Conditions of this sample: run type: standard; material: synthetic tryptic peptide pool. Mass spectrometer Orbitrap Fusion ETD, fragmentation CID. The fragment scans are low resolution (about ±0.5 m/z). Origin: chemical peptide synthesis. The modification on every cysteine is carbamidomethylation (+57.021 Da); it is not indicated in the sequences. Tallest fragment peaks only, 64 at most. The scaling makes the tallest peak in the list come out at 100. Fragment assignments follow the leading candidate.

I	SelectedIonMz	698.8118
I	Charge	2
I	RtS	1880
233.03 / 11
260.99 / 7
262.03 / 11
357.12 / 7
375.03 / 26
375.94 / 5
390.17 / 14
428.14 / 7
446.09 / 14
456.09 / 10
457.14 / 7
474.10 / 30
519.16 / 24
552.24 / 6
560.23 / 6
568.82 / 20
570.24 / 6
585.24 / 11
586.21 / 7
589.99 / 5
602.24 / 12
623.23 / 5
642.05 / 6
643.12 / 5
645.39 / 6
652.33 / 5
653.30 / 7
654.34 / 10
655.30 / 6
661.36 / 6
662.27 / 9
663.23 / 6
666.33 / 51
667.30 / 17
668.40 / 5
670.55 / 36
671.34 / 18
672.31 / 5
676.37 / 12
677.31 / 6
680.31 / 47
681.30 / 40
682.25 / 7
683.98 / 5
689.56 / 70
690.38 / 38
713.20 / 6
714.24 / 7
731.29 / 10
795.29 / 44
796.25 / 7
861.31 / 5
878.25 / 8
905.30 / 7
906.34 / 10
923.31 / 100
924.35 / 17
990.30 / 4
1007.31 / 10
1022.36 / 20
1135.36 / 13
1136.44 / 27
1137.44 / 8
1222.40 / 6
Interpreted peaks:
- y_2 +SR, 262.03
- y_3 +Q, 390.17
- y_4 +E, 519.16
- y_5 +F, 666.33
- y_6 +E, 795.29
- y_7 +Q, 923.31
- y_8 +V, 1022.36
- b_3 +CVN[+0.9840], 375.03
- b_4 +V, 474.10
- b_5 +Q, 602.24
- b_6 +E, 731.29
- b_7 +F, 878.25
- b_8 +E, 1007.31
- b_9 +Q, 1135.36
- b_10 +S, 1222.40
- y_7-H2O, 905.30
- y_7-NH3, 906.34
- b_3-H2O, 357.12
- b_4-H2O, 456.09
- b_5-NH3, 585.24
- b_6-H2O, 713.20
- b_6-NH3, 714.24
- b_7-NH3, 861.31
- b_8-NH3, 990.30
- a_4, 446.09
- parent-H2O²⁺, 689.56
- b_3+i, 375.94
- y_5+i, 667.30
- y_6+i, 796.25
- y_7+i, 924.35
Call: CVN[+0.9840]VQEFEQSR
How sure: tentative, 55%
Alternatives: another sequence or form (tentative, 45%)
Precursor neutral mass: 1395.609 Da